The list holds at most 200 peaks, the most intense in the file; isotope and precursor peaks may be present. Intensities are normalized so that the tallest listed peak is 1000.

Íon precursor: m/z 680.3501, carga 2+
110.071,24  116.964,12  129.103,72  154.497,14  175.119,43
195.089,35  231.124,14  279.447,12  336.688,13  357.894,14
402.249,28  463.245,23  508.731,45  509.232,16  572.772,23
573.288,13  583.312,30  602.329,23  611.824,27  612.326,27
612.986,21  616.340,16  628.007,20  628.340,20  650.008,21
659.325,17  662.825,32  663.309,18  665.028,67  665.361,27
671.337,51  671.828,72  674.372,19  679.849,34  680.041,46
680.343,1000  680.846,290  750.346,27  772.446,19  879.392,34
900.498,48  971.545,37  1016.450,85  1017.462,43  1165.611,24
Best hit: HGGHAQAVGEGLAR
Certainty: firm, 99%
Close rivals: -
Modifications: none | Formula: C56H90N22O18 | Calculated mass: 1358.6803 Da | Precursor mass error: +3.9 ppm | Intensity explained: 15% | Bond coverage: 7 of 13 | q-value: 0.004
Annotated peaks:
- 110.071: imm(H)
- 175.119: y1
- 195.089: b2
- 583.312: y12++
- 602.329: y6
- 611.824: y13++
- 612.326: y13++ 13C
- 671.337: parent-H2O++
- 772.446: y8
- 900.498: y9
- 971.545: y10
- 1165.611: y12

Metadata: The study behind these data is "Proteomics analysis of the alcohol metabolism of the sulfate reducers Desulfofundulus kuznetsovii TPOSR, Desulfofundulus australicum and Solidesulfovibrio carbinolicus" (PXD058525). Sample details: material: cells; genotype: wild type; treatment: electron donor: methanol; dose: 20 mM; medium: sulfate basal medium with cobalt and vitamin B12; time: mid-exponential phase. The sample was digested using trypsin. Peptides were fragmented with HCD and the spectra were recorded on Orbitrap Exploris 480.